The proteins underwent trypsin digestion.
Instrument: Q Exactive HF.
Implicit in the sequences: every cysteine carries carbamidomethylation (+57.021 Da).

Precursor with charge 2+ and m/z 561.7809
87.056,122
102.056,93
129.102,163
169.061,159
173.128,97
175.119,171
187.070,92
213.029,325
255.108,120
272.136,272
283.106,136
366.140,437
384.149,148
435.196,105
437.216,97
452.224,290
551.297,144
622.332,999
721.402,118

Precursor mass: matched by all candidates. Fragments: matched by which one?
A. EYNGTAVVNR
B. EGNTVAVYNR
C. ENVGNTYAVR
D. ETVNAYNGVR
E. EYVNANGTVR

EGNTVAVYNR, candidate B.

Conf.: 99%
Ion assignments:
- 87.06: imm(N)
- 102.06: a1
- 169.06: b2-H2O
- 175.12: y1
- 187.07: b2
- 272.14: y2-NH3
- 283.11: b3-H2O
- 384.15: b4-H2O
- 435.20: y3-NH3
- 452.22: y3
- 551.30: y4
- 622.33: y5
- 721.40: y6